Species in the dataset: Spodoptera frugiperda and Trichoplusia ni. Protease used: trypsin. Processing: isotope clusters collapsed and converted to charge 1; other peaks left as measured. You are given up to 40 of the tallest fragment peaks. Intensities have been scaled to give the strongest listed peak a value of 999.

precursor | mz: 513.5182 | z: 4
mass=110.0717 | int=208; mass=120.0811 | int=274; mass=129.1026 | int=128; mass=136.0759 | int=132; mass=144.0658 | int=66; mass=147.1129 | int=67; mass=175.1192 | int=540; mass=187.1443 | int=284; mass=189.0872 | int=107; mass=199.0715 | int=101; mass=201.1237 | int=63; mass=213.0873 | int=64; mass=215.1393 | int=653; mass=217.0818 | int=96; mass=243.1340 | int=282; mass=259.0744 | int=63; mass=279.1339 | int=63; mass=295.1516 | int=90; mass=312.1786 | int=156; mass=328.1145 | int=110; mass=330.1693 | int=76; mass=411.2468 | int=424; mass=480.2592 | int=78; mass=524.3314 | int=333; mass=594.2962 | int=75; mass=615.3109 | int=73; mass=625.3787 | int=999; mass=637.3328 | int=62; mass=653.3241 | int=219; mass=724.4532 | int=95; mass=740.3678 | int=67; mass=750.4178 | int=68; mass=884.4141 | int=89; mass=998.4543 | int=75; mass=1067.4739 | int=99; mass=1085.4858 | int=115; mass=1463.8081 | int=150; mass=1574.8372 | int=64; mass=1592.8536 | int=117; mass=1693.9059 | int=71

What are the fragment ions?
y1 +R = 175.12 | y2 +H = 312.18 | y3 +V = 411.25 | y4 +I = 524.33 | y5 +T = 625.38 | y6 +V = 724.45 | y13 = 1463.81 | y14 +E = 1592.85 | y15 +T = 1693.91 | b2 +LE = 243.13 | y2-NH3 = 295.15 | y14-H2O = 1574.84 | a2 = 215.14 | a3 = 330.17 | internal-DT-CO = 189.09 | internal-DT-H2O = 199.07 | internal-VT = 201.12 | internal-DT = 217.08 | Imm-H = 110.07

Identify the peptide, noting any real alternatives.
LEDTELRPGDNSVTIVHR - 0.99

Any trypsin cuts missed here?
No.

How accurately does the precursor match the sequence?
From the calculated m/z, 513.5184, an error of -0.3 ppm follows.

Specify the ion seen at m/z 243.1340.
The m/z 243.1340 peak is b2, meaning the first 2 residues (LE), charge 1+.

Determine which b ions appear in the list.
b2.